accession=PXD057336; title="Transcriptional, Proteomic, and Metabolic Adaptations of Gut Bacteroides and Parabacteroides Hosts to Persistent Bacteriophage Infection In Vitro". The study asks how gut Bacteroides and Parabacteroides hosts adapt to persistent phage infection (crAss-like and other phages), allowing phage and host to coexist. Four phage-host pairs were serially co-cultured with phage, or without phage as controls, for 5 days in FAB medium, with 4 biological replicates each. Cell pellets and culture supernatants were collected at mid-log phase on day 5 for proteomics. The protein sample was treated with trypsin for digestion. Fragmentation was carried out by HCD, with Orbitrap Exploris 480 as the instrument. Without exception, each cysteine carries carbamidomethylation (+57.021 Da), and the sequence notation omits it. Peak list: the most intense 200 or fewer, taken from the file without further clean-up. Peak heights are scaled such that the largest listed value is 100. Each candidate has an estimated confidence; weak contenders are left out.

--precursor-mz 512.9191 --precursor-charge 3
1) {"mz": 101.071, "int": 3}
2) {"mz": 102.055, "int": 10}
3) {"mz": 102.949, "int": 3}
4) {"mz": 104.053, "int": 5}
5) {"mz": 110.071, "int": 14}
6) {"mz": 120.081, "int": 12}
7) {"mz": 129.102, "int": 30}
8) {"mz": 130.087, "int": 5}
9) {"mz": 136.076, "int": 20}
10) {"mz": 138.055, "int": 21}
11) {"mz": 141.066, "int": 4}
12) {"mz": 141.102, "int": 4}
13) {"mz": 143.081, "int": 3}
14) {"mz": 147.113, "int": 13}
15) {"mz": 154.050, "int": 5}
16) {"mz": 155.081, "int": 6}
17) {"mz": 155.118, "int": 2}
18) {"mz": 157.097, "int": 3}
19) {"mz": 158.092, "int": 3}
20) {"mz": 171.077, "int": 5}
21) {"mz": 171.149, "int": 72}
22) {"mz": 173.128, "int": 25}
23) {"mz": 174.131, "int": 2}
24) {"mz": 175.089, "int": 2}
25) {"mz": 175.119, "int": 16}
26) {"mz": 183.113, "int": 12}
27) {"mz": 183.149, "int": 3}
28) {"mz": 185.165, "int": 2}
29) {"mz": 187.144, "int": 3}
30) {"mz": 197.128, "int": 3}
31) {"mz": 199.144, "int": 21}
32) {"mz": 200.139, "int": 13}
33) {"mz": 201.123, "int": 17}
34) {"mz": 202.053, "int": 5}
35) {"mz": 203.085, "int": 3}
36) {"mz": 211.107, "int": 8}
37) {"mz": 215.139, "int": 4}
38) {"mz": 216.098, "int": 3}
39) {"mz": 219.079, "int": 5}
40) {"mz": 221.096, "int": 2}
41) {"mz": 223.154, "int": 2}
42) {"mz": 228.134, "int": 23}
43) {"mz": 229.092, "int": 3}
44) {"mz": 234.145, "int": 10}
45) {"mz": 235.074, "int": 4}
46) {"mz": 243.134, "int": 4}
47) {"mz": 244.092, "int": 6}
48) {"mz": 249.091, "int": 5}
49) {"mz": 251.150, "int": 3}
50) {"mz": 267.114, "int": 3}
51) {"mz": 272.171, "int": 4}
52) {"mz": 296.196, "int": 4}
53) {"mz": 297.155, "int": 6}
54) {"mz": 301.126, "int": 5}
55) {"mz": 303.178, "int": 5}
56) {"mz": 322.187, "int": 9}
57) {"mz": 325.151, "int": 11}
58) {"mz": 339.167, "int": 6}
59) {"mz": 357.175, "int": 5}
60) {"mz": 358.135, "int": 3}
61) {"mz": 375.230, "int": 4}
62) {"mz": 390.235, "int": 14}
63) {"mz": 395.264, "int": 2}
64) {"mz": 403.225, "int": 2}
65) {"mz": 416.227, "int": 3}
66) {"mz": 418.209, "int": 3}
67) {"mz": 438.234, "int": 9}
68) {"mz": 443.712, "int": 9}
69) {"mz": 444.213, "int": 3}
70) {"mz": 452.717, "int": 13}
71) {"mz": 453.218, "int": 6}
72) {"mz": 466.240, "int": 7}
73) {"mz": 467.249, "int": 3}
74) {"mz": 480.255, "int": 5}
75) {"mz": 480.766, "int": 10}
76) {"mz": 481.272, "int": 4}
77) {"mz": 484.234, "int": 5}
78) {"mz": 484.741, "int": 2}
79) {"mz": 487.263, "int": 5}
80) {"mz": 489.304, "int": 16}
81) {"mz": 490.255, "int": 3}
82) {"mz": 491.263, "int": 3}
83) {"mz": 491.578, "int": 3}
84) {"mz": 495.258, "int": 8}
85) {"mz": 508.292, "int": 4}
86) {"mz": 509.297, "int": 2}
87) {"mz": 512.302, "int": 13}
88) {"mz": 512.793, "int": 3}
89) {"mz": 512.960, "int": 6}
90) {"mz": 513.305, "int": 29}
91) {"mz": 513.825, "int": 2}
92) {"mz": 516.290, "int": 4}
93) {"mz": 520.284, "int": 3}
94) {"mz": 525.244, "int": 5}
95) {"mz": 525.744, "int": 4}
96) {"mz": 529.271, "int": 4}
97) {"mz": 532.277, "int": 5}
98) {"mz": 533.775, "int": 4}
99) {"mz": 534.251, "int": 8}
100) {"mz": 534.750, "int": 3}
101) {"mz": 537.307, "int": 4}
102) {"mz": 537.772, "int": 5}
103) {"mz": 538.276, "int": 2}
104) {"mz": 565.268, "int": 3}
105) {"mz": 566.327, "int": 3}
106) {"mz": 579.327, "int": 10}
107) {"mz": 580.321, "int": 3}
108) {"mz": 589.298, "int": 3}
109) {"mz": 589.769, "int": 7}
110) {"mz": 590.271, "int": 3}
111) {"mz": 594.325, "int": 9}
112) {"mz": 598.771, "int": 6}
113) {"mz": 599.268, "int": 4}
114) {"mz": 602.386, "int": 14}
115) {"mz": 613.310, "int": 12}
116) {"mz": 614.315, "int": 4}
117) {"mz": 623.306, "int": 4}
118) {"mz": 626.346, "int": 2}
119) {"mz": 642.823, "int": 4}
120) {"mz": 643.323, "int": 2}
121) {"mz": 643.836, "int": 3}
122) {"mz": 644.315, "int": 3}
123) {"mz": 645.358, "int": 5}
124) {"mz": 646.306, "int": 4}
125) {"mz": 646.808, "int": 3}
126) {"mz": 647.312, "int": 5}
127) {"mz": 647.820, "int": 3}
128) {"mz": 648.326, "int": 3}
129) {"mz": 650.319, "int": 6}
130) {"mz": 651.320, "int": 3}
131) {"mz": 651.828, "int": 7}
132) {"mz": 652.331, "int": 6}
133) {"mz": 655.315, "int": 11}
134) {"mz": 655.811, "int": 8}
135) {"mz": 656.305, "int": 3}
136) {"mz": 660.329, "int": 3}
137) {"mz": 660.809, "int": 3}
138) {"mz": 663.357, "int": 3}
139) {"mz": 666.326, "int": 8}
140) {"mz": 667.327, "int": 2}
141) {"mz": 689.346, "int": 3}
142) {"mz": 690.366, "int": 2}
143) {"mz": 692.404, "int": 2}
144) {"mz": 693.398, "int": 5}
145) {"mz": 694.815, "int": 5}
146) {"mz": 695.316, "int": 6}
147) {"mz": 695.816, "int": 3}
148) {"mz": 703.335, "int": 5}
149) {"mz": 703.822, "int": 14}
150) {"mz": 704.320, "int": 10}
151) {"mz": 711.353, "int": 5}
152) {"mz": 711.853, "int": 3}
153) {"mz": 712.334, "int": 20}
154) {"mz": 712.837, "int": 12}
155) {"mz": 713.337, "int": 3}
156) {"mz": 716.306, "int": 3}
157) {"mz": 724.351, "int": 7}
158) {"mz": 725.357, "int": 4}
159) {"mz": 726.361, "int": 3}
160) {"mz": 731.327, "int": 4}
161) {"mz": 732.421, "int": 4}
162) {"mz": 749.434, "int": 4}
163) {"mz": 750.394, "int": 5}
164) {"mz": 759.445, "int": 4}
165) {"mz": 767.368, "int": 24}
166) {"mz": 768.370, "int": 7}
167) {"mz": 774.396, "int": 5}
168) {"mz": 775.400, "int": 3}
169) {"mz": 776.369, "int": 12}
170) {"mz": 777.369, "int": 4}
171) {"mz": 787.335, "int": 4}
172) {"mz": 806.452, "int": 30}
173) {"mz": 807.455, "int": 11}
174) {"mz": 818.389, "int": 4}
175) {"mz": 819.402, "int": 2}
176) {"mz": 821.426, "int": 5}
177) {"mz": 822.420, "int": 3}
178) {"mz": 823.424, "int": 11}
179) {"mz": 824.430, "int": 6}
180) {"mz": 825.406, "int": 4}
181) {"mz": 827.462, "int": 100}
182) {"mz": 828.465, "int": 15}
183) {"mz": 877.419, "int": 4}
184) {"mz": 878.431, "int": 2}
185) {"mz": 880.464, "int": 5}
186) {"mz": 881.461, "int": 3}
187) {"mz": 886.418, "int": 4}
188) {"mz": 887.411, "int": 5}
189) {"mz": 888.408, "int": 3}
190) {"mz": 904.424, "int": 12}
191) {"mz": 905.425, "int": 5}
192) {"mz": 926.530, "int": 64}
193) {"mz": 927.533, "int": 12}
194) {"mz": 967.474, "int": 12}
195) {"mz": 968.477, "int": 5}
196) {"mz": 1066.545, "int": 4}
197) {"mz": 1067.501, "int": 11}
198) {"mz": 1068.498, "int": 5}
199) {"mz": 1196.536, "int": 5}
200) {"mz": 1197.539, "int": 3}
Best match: INLEYHTTNEFR (near certain, 99%)
Molecular formula: C68H101N19O22
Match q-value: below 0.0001
Residues the ladder does not order: N9-E10
Assignments: 102.06: E immonium, 110.07: H immonium, 120.08: F immonium, 136.08: Y immonium, 158.09: y1-NH3+, 175.12: y1+, 200.14: a2+, 211.11: b2-NH3+, 228.13: b2+, 322.19: y2+, 325.15: y5-NH3++, 339.17: internal NLE-H2O, 357.18: internal NLE, 443.71: y7-H2O++, 444.21: y7-H2O++ M+1, 452.72: y7++, 453.22: y7++ M+1, 525.24: y8-H2O++, 525.74: y8-H2O++ M+1, 534.25: y8++, 534.75: y8++ M+1, 565.27: y4+, 589.77: y9-H2O++, 590.27: y9-H2O++ M+1, 598.77: y9++, 599.27: y9++ M+1, 646.31: y10-H2O++, 646.81: y10-H2O++ M+1, 655.32: y10++, 655.81: y10++ M+1, 666.33: y5+, 667.33: y5+ M+1, 703.34: y11-H2O++, 703.82: y11-NH3++, 704.32: y11-NH3++ M+1, 712.33: y11++, 712.84: y11++ M+1, 713.34: y11++ M+2, 767.37: y6+, 768.37: y6+ M+1, 886.42: y7-H2O+, 904.42: y7+, 905.43: y7+ M+1, 1067.50: y8+, 1068.50: y8+ M+1, 1196.54: y9+, 1197.54: y9+ M+1